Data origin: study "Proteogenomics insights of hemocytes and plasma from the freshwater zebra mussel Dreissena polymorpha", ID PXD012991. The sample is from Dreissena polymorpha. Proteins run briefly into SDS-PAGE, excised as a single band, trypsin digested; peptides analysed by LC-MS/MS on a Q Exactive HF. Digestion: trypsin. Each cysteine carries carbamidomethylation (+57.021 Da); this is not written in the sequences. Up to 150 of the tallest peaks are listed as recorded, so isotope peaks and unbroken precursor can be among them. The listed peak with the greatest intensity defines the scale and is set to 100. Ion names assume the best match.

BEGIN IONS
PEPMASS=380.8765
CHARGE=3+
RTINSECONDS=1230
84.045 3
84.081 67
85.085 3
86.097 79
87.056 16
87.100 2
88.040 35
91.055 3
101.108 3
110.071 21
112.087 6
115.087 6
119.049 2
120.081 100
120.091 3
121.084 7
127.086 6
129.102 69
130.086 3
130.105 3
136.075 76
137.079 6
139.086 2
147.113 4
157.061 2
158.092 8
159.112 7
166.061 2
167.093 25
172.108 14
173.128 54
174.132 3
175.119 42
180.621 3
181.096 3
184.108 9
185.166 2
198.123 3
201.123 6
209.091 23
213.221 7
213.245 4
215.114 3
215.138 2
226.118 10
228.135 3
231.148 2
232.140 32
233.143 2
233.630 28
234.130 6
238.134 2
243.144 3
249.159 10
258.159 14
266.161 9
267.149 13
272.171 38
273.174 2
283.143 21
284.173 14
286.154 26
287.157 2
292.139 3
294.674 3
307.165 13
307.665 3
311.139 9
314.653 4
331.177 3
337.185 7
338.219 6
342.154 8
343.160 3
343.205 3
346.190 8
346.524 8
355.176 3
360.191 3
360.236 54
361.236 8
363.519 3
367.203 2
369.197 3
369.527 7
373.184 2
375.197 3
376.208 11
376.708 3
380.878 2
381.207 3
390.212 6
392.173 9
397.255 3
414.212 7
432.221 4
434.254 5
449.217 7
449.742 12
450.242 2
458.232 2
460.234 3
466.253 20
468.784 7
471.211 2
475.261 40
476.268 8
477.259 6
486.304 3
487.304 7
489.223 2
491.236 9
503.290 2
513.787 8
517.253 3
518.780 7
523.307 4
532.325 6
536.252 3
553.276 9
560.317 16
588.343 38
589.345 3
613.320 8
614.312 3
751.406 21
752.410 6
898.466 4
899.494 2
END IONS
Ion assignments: {"175.119": "y1", "232.140": "y2", "360.236": "y3", "180.621": "y3(2+)", "475.261": "y4", "238.134": "y4(2+)", "588.343": "y5", "294.674": "y5(2+)", "751.406": "y6", "376.208": "y6(2+)", "898.466": "y7", "449.742": "y7(2+)", "513.787": "y8(2+)", "243.144": "b2", "390.212": "b3", "553.276": "b4", "158.092": "y1-17", "215.114": "y2-17", "343.205": "y3-17", "172.108": "y3-17(2+)", "458.232": "y4-17", "367.203": "y6-18(2+)", "226.118": "b2-17", "373.184": "b3-17", "536.252": "b4-17", "87.056": "a1", "375.197": "precursor-17(3+)", "380.878": "precursor(3+)", "283.143": "internal-FY-28", "311.139": "internal-FY", "84.081": "imm. K-17", "86.097": "imm. L/I", "88.040": "imm. D", "101.108": "imm. K", "112.087": "imm. R-17", "120.081": "imm. F", "136.075": "imm. Y", "85.085": "imm. K-17 iso1", "87.100": "imm. L/I iso1", "121.084": "imm. F iso1", "137.079": "imm. Y iso1", "233.143": "y2 iso1", "361.236": "y3 iso1", "376.708": "y6(2+) iso1", "450.242": "y7(2+) iso1", "476.268": "y4 iso1", "589.345": "y5 iso1", "752.410": "y6 iso1"}
Peptide: NKFYLDKGR - near certain, 99%
PTMs: none; Molecular formula: C52H81N15O14; Calculated mass: 1139.6087 Da; Precursor error: -0.9 ppm; Matched intensity: 54%; Cleavages seen: 8 of 8; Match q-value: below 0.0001; Source protein: VWFA domain-containing protein (DPMN_143807, A0A9D4JKC9); Protein positions: 164-172; Organism: Dreissena polymorpha; Observed mass: 1139.608 Da